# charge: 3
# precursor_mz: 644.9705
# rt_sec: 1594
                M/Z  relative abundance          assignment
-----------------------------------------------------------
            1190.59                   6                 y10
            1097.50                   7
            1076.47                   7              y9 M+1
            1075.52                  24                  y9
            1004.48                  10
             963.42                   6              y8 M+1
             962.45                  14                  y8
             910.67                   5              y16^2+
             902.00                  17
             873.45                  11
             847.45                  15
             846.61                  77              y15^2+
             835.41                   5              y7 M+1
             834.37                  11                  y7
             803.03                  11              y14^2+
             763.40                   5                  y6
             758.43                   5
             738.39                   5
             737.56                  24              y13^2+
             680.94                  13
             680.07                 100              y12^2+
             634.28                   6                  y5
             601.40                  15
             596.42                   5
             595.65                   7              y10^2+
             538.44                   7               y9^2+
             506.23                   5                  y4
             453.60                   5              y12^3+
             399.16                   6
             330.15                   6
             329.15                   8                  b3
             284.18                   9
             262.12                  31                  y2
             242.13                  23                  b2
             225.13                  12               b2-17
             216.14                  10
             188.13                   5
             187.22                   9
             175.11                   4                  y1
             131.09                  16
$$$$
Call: IQSMDPADIQAEKEDSR
Estimated probability: 0.99
Close rivals: none found
Chemical formula: C78H129N23O32S
Calculated monoisotopic mass: 1931.8895 Da
Share of listed intensity explained: 71%
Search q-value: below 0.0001
Source protein: E3 ubiquitin-protein ligase TRIM31 (Trim31, Q8R0K2)
Protein's organism: Mus musculus
Precursor neutral mass: 1931.890 Da
Order not fixed by the main ion series: P6-A7, E14-D15

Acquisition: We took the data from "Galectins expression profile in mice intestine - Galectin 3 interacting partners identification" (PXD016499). Taxonomy: Mus musculus. Conditions of this sample: strain: C57BL/6; material: jejunum enterocytes. Protease for the digest: trypsin. The spectra were recorded with HCD fragmentation. Fragment m/z values are accurate only to about 0.5.